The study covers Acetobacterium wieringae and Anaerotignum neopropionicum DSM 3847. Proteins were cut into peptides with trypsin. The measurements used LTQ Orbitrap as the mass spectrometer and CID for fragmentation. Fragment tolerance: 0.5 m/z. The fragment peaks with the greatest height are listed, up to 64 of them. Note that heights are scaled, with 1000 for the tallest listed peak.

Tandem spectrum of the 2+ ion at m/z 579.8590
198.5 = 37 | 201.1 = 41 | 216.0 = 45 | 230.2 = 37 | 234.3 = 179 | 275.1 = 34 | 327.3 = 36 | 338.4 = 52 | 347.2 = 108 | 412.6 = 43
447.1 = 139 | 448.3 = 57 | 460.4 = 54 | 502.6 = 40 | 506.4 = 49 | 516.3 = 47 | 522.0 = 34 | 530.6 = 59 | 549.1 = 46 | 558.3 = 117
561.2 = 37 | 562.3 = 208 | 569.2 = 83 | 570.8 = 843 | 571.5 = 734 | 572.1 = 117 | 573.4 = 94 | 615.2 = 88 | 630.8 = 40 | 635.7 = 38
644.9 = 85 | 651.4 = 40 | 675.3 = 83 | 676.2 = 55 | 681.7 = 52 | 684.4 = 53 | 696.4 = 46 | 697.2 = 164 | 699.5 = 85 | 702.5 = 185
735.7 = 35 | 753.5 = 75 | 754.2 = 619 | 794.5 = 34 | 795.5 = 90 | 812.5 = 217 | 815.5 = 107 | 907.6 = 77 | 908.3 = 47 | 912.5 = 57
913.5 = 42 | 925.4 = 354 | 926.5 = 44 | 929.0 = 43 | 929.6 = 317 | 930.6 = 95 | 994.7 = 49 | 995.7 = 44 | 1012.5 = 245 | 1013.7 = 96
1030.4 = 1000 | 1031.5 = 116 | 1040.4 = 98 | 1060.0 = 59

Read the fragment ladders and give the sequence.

Since the precursor at m/z 579.8590 has charge 2+, its neutral mass is 1157.703 Da.

Starting from water plus a proton (19.018), the y series reads from the C-terminus:
y2 234.3: +215.3 = perhaps K/Q + S, or N + T (order unknown)
y3 347.2: +112.9 = L/I
y4 460.4: +113.2 = L/I
y5 573.4: +113.0 = L/I
y6 702.5: +129.1 = E
y7 815.5: +113.0 = L/I
y8 929.6: +114.1 = N
y9 1030.4: +100.8 = T
From the last y ion up to MH+: 128.3 = K/Q

b series, read from the N-terminus, beginning at a proton (1.007):
b2 230.2: +229.2 = perhaps D + N, or K/Q + T (order unknown)
b(n) 699.5: +469.3 = unidentified residues
b(n) 812.5: +113.0 = L/I
b(n) 925.4: +112.9 = L/I
b(n) 1012.5: +87.1 = S
Interval from the last b ion to the full peptide (MH+ less H2O): 128.2 = K/Q

Peptide: KTNLELLLSK | calculated mass: 1157.702 Da. Caveat: nothing in these steps tells L from I or K from Q.

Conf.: 99%
Marked peaks:
y2 +SK: 234.3
y3 +L: 347.2
y4 +L: 460.4
y5 +L: 573.4
y6 +E: 702.5
y7 +L: 815.5
y8 +N: 929.6
y9 +T: 1030.4
b2 +KT: 230.2
b6: 699.5
b7 +L: 812.5
b8 +L: 925.4
b9 +S: 1012.5
y2-18: 216.0
y6-18: 684.4
y8-17: 912.5
b3-17: 327.3
b5-17: 569.2
b7-18: 794.5
b7-17: 795.5
b8-18: 907.6
b9-18: 994.7
a5: 558.3
parent-18^2+: 570.8
y8-17 isotope: 913.5
b8 isotope: 926.5
y8 isotope: 930.6
y9 isotope: 1031.5